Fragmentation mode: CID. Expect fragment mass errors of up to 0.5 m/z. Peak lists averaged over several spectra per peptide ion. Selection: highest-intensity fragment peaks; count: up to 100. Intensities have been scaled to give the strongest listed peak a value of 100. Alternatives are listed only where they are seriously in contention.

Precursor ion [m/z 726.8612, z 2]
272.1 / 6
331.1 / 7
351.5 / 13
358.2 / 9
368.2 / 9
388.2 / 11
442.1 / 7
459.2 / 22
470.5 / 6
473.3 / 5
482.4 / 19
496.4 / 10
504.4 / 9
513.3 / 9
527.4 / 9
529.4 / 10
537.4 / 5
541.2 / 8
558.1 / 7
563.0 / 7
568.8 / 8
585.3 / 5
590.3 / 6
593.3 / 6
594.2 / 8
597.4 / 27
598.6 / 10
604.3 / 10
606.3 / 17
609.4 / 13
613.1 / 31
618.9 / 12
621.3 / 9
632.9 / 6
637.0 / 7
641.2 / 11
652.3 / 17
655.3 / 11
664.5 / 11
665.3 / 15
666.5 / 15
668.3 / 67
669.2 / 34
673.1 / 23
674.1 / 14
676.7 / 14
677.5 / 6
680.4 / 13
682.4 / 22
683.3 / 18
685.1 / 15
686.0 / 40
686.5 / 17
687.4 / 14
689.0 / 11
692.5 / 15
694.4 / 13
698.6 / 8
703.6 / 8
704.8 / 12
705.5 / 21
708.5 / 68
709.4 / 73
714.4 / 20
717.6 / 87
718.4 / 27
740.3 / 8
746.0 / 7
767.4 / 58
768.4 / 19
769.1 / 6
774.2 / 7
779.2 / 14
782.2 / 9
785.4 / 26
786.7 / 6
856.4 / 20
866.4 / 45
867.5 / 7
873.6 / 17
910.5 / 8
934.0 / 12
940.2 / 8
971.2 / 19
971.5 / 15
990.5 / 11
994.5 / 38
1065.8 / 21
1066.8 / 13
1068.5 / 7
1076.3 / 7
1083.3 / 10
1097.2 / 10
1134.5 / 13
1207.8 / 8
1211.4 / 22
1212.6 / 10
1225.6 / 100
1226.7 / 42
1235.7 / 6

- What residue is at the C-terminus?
  Lysine, i.e. K.

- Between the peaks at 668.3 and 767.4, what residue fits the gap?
  Spacing 99.1 -> valine (V), residue mass 99.1.

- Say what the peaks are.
  482.4 y4+
597.4 y5+ +D
668.3 y6+ +A
767.4 y7+ +V
866.4 y8+ +V
994.5 y9+ +Q
1225.6 y11+ +C(cam)A
613.1 y11++
388.2 b3+ +VQC(cam)
459.2 b4+ +A
785.4 b7+ +QVV
856.4 b8+ +A
971.5 b9+ +D
1134.5 b10+ +Y
1235.7 b11+ +T
442.1 b4-NH3+
717.6 precursor-H2O++
598.6 y5+ iso1
669.2 y6+ iso1
867.5 y8+ iso1
1226.7 y11+ iso1

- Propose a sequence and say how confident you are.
  VQC(cam)AQVVADYTAK, probability 0.99

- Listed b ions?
  b3, b4, b7, b8, b9, b10 and b11.